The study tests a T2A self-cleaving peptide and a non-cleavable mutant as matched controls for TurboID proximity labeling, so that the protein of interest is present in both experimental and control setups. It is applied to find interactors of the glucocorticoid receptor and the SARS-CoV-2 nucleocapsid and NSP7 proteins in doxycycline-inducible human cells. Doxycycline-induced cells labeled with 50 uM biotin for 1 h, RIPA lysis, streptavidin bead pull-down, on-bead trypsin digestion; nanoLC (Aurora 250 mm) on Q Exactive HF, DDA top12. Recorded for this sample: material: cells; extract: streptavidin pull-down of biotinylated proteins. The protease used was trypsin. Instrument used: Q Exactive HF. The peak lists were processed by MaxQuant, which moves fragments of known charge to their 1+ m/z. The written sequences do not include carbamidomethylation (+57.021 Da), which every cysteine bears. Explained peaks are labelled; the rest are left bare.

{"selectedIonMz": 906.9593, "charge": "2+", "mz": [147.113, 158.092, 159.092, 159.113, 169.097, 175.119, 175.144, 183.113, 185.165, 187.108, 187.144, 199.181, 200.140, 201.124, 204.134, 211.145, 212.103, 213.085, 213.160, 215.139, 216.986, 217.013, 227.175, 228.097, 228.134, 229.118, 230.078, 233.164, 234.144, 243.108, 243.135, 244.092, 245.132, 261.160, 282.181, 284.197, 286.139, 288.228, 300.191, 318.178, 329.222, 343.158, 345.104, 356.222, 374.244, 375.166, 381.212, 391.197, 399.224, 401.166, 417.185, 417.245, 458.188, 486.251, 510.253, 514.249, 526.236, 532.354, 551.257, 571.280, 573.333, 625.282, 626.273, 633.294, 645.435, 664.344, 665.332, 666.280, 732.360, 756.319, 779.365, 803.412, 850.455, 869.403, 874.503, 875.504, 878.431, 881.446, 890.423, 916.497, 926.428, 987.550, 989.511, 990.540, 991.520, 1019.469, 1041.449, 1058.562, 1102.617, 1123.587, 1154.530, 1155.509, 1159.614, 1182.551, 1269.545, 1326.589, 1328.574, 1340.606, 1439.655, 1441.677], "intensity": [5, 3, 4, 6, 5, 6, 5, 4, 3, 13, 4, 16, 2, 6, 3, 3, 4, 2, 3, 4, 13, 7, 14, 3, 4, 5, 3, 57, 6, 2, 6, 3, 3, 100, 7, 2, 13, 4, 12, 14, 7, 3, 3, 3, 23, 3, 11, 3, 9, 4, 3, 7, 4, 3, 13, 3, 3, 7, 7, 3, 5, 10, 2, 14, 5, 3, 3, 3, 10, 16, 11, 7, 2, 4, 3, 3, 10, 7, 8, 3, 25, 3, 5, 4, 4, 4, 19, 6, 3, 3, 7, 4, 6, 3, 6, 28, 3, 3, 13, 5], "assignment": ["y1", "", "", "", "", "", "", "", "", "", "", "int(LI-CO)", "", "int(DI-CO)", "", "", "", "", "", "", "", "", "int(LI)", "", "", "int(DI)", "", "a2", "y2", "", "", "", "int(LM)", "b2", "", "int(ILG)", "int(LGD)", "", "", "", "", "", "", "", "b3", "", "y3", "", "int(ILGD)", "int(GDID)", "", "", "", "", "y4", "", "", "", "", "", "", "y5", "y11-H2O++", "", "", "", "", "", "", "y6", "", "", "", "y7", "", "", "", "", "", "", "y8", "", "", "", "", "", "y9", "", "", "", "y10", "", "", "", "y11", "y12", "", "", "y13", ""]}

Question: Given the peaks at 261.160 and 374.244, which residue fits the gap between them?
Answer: With a residue mass of 113.084, leucine or isoleucine (L/I) matches the gap of 113.084.

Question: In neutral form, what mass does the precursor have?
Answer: 1811.904 Da; that is (m/z − 1.00728) times 2.

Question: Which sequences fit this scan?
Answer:
* FLILGDIDGLMDEFSK [99%]

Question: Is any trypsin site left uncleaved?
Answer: Count: 0.